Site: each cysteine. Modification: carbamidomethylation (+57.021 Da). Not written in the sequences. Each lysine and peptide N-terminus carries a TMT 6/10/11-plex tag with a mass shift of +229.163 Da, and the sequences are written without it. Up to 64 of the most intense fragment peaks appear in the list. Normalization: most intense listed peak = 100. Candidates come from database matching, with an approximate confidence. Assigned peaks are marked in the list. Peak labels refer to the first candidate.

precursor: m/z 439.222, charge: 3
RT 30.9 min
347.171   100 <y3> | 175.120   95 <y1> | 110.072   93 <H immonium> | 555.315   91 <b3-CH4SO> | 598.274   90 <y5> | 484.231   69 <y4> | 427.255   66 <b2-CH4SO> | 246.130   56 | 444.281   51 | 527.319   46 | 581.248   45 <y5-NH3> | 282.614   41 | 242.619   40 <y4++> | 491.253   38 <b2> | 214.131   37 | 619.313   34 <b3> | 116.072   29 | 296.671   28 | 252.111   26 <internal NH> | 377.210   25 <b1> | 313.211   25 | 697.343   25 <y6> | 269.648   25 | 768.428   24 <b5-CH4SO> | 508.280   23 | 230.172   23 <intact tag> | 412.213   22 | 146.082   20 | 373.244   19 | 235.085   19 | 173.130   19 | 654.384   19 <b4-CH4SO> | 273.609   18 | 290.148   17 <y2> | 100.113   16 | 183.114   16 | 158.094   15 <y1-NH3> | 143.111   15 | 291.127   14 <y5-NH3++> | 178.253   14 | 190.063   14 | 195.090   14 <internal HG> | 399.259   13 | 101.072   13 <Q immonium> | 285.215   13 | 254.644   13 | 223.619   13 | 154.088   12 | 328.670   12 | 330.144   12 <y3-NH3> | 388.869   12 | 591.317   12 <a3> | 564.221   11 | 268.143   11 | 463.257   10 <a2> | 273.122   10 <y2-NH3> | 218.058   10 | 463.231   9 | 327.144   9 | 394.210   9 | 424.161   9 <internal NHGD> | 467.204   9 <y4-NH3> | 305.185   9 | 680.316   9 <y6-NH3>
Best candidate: M(+15.99)NQVNHGDR
Estimated probability: 99%
Formula: C49[13C]4H87N18[15N]O18S | Protein: 2-C-methyl-D-erythritol 4-phosphate cytidylyltransferase (ispD, B8G1T8) | Neutral mass: 1314.644 Da | Order not fixed by the main ion series: none

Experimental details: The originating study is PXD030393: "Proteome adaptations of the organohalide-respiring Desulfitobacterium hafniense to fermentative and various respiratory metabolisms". The specimen is from Desulfitobacterium hafniense DCB-2. Protease used: trypsin. Mass spectrometer Orbitrap Fusion Lumos, fragmentation HCD.